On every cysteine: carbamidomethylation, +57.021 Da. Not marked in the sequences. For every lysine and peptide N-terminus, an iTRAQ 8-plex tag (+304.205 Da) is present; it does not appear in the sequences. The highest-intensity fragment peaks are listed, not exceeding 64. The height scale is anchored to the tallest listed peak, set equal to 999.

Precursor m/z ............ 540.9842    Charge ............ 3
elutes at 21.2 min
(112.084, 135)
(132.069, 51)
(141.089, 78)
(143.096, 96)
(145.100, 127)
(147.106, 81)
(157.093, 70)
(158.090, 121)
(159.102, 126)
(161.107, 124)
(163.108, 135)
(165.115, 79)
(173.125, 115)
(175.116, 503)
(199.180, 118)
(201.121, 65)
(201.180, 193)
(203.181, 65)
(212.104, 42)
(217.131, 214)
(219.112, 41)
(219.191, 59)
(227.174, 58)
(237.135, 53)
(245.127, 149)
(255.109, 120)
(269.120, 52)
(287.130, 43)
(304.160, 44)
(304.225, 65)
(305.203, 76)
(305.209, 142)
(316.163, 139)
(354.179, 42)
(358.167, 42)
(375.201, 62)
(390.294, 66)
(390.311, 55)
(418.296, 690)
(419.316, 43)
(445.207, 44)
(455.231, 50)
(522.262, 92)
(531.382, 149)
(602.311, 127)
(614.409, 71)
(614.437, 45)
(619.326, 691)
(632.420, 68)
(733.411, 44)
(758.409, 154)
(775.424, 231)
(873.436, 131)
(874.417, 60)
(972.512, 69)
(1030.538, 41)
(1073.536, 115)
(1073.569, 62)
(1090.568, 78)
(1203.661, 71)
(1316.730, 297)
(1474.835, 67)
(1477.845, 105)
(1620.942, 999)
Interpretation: LITVDRPFAER (0.99)
Modified residues: only the fixed ones; Share of listed intensity explained: 55%; Bonds covered: 9 of 10; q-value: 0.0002; Measured neutral mass: 1619.931 Da; Order taken from the database: V4-D5
Matched peaks: {"y1-NH3": 158.090, "y1": 175.116, "internal FA": 219.112, "internal PF": 245.127, "y2-NH3": 287.130, "y2": 304.160, "y3-NH3": 358.167, "y3": 375.201, "a1": 390.294, "b1": 418.296, "internal PFAE": 445.207, "y4": 522.262, "b2": 531.382, "b3-H2O": 614.409, "y5": 619.326, "b3": 632.420, "y6-NH3": 758.409, "y6": 775.424, "y7-NH3": 873.436, "y9-NH3": 1073.536, "y9": 1090.568, "y10": 1203.661, "precursor": 1620.942}

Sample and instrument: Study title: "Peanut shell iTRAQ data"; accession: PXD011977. The origin of the sample is Arachis hypogaea. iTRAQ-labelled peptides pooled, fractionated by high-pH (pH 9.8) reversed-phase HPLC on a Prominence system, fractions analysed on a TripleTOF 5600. Sample conditions: run type: fraction series; material: shell; extract: high-pH reversed-phase peptide fraction; itraq channels: mixed treatment conditions. Peptides were produced with trypsin as the protease. Data acquired on TripleTOF 5600.